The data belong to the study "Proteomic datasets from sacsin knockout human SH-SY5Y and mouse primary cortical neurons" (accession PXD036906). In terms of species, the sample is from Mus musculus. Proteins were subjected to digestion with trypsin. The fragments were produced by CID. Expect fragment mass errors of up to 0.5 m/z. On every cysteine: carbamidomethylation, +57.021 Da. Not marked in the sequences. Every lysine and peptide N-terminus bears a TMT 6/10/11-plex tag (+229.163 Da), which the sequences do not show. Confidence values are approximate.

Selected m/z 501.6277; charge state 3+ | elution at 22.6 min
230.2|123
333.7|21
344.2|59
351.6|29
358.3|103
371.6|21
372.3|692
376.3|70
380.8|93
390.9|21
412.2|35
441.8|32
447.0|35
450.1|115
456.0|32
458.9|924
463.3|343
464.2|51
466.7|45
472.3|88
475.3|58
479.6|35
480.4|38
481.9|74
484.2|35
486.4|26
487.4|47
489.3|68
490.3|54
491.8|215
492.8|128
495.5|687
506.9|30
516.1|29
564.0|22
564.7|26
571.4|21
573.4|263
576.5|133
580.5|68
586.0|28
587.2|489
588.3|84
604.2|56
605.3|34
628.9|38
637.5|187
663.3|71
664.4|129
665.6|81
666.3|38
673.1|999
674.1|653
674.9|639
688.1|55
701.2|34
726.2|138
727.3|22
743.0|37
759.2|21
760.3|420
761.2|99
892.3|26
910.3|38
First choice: NQDRPSLSK
Probability: 0.99
PTMs: only the fixed ones
Molecular formula: C58[13C]8H113N17[15N]2O20
Calculated mass: 1501.8618 Da
Precursor mass error: -0.4 ppm
Explained intensity: 47%
Backbone bonds with an ion: 8 of 8
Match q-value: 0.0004
Organism: Mus musculus
Residues whose order the peaks leave open: none
Assigned peaks: 458.9 -> y6++; 372.3 -> b4++; 495.5 -> prec-H2O+++; 587.2 -> b3+; 760.3 -> y5+; 463.3 -> y2+; 576.5 -> y3+; 358.3 -> y1-H2O+; 761.2 -> y5+ isotope; 380.8 -> y5++; 472.3 -> b2+; 588.3 -> b3+ isotope; 663.3 -> y4+; 376.3 -> y1+; 580.5 -> y8++; 344.2 -> b1+